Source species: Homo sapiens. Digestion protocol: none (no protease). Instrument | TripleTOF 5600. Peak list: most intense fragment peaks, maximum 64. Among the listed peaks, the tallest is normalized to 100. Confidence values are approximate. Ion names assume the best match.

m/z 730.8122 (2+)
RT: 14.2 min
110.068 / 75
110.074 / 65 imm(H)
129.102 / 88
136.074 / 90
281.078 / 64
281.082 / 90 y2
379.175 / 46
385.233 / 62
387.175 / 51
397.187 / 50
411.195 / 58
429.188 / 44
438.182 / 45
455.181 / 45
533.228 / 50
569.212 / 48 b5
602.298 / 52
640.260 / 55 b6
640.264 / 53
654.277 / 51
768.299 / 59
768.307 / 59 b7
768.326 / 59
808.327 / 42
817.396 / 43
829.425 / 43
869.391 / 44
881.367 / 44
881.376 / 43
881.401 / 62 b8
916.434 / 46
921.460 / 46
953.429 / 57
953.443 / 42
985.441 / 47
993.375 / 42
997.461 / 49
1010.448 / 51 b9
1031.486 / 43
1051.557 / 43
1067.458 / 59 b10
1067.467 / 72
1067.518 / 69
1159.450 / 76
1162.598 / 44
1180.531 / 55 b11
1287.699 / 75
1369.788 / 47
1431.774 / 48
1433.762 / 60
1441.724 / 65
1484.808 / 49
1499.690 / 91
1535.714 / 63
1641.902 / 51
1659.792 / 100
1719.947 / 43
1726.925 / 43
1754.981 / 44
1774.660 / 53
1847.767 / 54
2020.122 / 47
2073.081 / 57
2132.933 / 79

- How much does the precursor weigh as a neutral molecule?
  Using (m/z − 1.00728) × 2, the mass is 1459.610 Da.

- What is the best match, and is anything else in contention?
  NADHMAQIEGLM(+15.99)D - very strong, 99%